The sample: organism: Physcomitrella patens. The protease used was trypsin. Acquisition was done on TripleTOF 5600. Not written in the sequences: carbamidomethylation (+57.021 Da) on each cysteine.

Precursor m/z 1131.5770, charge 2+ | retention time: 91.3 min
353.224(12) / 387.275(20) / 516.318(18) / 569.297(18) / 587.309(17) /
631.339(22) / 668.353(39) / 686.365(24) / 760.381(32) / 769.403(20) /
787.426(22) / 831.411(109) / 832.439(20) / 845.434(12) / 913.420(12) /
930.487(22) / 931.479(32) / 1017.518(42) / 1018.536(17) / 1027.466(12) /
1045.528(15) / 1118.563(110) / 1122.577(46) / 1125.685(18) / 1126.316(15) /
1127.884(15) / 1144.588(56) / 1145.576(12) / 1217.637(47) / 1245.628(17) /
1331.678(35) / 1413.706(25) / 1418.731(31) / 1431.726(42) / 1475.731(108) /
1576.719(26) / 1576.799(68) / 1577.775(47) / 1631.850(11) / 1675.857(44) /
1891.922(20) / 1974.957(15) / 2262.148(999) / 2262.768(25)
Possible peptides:
  GLTVSEVTGSNVTSVAEDEVLR (firm)
Chemical formula: C94H160N26O38
Monoisotopic mass: 2261.1387 Da
Intensity explained: 90%
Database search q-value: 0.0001
Neutral mass: 2261.139 Da
Order taken from the database: G1-V4, S5-E6, L21-R22
Labelled peaks: b4-H2O 353.224, y3 387.275, y4 516.318, b6-H2O 569.297, b6 587.309, y5 631.339, b7-H2O 668.353, b7 686.365, y6 760.381, b8-H2O 769.403, b8 787.426, y7 831.411, y8 930.487, b10 931.479, y9 1017.518, b11 1045.528, y10 1118.563, precursor-H2O++ 1122.577, b12 1144.588, y11 1217.637, b13 1245.628, y12 1331.678, b15-H2O 1413.706, y13 1418.731, b15 1431.726, y14 1475.731, y15 1576.799, y16 1675.857, y18 1891.922, b20 1974.957, precursor 2262.148